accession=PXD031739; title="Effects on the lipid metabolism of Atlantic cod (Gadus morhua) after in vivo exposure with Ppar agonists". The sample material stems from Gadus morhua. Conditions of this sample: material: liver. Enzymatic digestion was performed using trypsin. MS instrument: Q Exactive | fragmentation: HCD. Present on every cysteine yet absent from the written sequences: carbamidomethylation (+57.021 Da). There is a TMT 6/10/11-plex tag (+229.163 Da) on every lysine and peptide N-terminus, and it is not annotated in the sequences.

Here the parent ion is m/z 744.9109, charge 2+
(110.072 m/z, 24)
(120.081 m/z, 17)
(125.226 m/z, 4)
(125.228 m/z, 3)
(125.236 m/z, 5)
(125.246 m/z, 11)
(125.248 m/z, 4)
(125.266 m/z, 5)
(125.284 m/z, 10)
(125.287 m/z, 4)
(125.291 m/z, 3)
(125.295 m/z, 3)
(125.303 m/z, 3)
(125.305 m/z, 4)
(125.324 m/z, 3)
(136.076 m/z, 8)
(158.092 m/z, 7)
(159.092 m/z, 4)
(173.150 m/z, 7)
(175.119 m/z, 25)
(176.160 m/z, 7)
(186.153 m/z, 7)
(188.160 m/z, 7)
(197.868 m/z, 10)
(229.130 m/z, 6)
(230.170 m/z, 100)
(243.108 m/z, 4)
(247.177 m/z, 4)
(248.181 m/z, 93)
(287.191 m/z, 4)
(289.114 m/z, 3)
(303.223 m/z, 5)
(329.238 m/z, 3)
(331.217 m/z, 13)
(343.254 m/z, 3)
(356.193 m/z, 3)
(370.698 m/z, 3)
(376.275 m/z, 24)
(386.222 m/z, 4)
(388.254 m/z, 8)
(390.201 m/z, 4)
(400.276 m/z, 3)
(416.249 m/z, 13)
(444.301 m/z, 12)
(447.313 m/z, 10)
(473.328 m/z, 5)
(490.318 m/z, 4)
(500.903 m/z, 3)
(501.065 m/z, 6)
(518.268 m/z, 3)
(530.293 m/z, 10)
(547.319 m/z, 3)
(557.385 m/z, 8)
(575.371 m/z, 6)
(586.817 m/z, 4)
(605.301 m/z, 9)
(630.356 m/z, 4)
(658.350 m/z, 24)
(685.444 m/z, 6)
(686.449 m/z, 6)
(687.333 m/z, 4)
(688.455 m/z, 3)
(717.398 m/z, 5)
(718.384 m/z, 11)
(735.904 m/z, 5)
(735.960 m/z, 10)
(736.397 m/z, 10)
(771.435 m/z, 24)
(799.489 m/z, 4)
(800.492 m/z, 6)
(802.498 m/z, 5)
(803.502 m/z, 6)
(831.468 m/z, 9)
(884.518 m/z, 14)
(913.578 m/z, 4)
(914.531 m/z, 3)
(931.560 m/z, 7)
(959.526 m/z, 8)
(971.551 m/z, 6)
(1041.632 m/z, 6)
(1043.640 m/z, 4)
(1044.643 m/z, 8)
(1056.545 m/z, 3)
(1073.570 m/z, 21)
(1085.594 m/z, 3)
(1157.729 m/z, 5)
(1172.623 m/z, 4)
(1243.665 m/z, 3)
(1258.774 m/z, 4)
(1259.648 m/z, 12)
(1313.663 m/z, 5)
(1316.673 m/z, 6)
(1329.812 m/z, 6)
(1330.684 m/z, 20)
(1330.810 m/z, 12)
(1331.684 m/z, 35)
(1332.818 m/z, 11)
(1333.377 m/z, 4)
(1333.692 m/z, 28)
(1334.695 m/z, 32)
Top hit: WNQLLSNSAAR
Posterior probability: 0.99
PTMs: only the fixed ones
Calculated mass: 1487.8048 Da
Mass error: +1.7 ppm
Intensity explained: 35%
Cleavages seen: 10 of 10
Taxon: Gadus morhua
Fragment ions: y_1 +R 175.12; y_5 518.27; y_6 +S 605.30; y_7 +L 718.38; y_8 +L 831.47; y_9 +Q 959.53; y_10 +N 1073.57; b_1 +W 416.25; b_2 +N 530.29; b_3 +Q 658.35; b_4 +L 771.44; b_5 +L 884.52; b_6 +S 971.55; b_7 +N 1085.59; b_8 +S 1172.62; b_9 +A 1243.67; y_1-NH3 158.09; y_2-NH3 229.13; y_10-NH3 1056.55; a_1 388.25; a_3 630.36; prec-H2O++ 735.90; prec-NH3++ 736.40; int SNS 289.11; int NQL 356.19; imm. W 159.09; tag ion 230.17